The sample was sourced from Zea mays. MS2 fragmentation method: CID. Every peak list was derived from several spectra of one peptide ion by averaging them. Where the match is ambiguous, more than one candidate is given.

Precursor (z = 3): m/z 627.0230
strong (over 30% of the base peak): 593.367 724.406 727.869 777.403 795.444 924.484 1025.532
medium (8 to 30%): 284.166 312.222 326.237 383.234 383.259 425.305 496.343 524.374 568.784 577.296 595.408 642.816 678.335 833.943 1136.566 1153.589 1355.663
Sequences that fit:
* VLIVVAMQTEAMPLVHK (prob. 99%)
Formula: C85H147N21O22S2 | Monoisotopic mass: 1878.0471 Da | Backbone bonds with an ion: 13 of 16
Assigned peaks: y5 593.367, y9 1025.532, y7 795.444, y8 924.484, y6 724.406, y13++ 727.869, y14++ 777.403, b3 326.237, y12++ 678.335, y15++ 833.943, y10 1153.589, y2 284.166, y11++ 642.816, b6 595.408, int. IVVA 383.259, b4 425.305, y3 383.234, b5 524.374, int. IVV 312.222, y10-NH3 1136.566, y10++ 577.296, y10-NH3++ 568.784, y12 1355.663